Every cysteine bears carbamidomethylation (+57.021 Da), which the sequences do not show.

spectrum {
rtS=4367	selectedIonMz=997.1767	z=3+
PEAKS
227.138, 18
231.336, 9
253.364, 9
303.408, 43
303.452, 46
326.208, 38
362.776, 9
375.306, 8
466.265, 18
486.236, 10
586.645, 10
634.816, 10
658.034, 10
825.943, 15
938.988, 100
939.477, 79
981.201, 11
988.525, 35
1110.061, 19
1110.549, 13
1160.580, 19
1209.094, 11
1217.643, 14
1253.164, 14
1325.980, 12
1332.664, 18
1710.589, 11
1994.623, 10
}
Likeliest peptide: [Acetyl]-ALVCALTNEVPESPVVSPYSGAVFERR
Confidence: highly likely
Formula: C132H209N35O42S | Calculated monoisotopic mass: 2988.5015 Da | Precursor mass error: +2.3 ppm | Explained intensity: 46% | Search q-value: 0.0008 | Protein match: Pre-mRNA-processing factor 19 (Dvir\GJ22447, B4LNJ0) | Position in protein: 2-28 | Species: Drosophila virilis | Residues the ladder does not order: A1-L2, A5-L6, N8-E9, P11-E12, S13-V16, S17-R27
Fragment matches:
y17++ 938.988
b3 326.208
y18++ 988.525
y21++ 1160.580
y20++ 1110.061
b2 227.138
y24++ 1332.664
y15++ 825.943
b4 486.236
y11++ 634.816

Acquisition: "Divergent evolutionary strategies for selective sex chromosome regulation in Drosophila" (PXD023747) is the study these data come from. Species sampled: Drosophila virilis. Recorded for this sample: treatment: FLAG pull-down of MSL2vir-FLAG; extract: anti-FLAG affinity purification, on-bead tryptic digest. Peptides were generated by digestion with trypsin. Mass spectrometer Q Exactive HF, fragmentation HCD.